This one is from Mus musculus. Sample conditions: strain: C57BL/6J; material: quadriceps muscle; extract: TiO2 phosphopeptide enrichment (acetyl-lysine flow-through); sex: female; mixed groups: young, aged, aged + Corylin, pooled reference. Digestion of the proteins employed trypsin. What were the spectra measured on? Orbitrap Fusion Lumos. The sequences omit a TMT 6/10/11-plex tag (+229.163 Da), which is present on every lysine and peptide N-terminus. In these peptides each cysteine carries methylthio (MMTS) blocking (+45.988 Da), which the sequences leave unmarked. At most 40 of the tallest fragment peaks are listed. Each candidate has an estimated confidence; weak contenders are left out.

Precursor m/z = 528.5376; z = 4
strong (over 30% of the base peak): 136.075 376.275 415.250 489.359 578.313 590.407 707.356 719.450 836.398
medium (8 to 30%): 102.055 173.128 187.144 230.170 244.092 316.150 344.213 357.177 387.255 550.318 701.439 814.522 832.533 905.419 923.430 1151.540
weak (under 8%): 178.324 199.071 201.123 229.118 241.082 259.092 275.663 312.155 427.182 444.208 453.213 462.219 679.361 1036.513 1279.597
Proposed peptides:
1. NAYEESLDQLETLK - very strong, 99%
Mods: only the fixed ones
Elemental formula: C87[13C]8H153N19[15N]2O32
Error: +0.6 ppm
Explained intensity: 94%
Measured neutral mass: 2110.121 Da
Order not shown by the fragments: none
Interpreted peaks:
mz,ion
102.055,imm. E
136.075,imm. Y
173.128,int SL-CO
201.123,int SL
229.118,int LD
230.170,tag ion
241.082,int EE-H2O
244.092,int DQ
259.092,int EE
316.150,int SLD
344.213,b1
357.177,int LDQ
376.275,y1
387.255,a2
415.250,b2
444.208,int SLDQ
489.359,y2
550.318,a3
578.313,b3
590.407,y3
679.361,a4
701.439,y4-H2O
707.356,b4
719.450,y4
814.522,y5-H2O
832.533,y5
836.398,b5
905.419,b6-H2O
923.430,b6
1036.513,b7
1151.540,b8
1279.597,b9